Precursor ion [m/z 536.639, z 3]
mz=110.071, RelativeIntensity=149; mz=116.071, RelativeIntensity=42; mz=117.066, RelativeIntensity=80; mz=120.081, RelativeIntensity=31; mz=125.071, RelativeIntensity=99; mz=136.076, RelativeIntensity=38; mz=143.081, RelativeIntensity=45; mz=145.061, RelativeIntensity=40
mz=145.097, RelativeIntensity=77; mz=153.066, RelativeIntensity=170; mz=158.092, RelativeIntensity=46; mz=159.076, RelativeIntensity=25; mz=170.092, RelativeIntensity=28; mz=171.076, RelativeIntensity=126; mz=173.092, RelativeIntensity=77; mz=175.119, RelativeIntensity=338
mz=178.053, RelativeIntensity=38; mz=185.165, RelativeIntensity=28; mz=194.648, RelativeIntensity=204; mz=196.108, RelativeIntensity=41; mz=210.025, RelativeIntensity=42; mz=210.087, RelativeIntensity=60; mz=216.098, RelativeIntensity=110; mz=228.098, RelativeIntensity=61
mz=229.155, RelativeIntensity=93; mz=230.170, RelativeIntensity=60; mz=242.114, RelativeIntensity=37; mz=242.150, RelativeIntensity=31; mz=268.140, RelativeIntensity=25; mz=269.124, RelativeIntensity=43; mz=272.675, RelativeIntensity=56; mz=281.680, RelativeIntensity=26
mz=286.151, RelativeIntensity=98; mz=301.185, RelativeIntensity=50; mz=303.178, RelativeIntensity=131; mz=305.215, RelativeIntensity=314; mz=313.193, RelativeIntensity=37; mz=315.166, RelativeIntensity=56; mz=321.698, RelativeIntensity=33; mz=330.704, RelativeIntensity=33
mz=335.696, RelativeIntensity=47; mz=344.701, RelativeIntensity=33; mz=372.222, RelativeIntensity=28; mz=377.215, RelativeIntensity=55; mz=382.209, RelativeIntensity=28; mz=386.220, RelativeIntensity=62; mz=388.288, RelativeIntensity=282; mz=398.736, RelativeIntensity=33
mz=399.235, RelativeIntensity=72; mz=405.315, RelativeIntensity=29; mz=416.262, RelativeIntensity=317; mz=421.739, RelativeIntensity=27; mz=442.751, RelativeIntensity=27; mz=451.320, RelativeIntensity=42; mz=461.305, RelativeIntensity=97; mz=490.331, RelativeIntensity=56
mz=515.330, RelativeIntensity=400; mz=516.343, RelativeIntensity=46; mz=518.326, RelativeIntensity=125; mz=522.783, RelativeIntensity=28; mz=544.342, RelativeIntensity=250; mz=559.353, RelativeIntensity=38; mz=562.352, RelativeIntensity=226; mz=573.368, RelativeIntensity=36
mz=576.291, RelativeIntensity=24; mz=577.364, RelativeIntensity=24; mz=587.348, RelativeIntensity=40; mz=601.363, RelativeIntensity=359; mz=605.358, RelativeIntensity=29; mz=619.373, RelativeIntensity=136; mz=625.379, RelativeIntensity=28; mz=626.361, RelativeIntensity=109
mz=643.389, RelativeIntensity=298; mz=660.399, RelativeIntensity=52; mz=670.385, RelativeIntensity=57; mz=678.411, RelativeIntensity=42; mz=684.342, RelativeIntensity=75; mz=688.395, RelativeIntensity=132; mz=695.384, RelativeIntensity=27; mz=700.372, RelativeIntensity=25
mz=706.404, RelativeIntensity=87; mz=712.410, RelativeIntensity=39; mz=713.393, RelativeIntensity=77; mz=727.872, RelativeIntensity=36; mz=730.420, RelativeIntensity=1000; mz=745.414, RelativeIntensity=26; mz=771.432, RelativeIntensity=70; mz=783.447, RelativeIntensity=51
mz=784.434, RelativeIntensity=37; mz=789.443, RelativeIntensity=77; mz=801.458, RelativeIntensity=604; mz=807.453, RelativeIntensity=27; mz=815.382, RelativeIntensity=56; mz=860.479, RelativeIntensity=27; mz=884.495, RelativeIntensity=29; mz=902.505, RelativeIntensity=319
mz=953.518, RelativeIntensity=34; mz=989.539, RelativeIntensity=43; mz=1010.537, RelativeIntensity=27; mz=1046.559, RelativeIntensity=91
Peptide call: EK[+304.2071]GSTASQVLQR, probability 99%
Mods: a TMTpro tag on K2 | Molecular formula: C61[13C]7H119N19[15N]2O23 | Explained intensity: 68% | Cleavages seen: 10 of 11 | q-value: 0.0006 | Protein's organism: Mus musculus | Observed mass: 1606.895 Da
What each peak is: 730.420: y(6); 801.458: y(7); 515.330: y(4); 601.363: b(3)-H2O; 175.119: y(1); 902.505: y(8); 416.262: y(3); 305.215: whole tag; 643.389: y(5); 544.342: b(2)-H2O; 562.352: b(2); 619.373: b(3); 688.395: b(4)-H2O; 303.178: y(2); 216.098: internal SQ; 626.361: y(5)-NH3; 286.151: y(2)-NH3; 1046.559: y(10); 706.404: b(4); 117.066: internal GS-CO; 145.097: internal TA-CO; 789.443: b(5)-H2O; 173.092: internal TA; 713.393: y(6)-NH3; 399.235: y(3)-NH3; 272.675: b(2)-H2O²⁺; 315.166: internal SQV; 490.331: internal K[+304.2071]G; 783.447: y(7)-H2O; 301.185: b(3)-H2O²⁺; 158.092: y(1)-NH3; 989.539: y(9); 678.411: a(4); 145.061: internal GS; 712.410: y(6)-H2O; 559.353: internal K[+304.2071]GS-H2O; 784.434: y(7)-NH3; 344.701: b(4)-H2O²⁺; 242.150: internal LQ; 884.495: y(8)-H2O; 860.479: b(6)-H2O; 442.751: y(8)-H2O²⁺; 807.453: b(5); 281.680: b(2)²⁺; 159.076: internal AS; 577.364: internal K[+304.2071]GS

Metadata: Species in the dataset: Acyrthosiphon pisum and Mus musculus. Recorded for this sample: material: tissue membrane protein fraction (pooled TMT mix of six tissues); tmt channels: kidney, heart, brain, liver, brown adipose tissue, white adipose tissue (2 replicates each), tissue mixture; extract: SDC-ACE enriched de-palmitoylated peptides; method: TMTpro labelling, high pH RP fractionation, Orbitrap Exploris 480, HCD; fraction: high pH fraction 04. Cleaved with trypsin. Peptides were fragmented with HCD.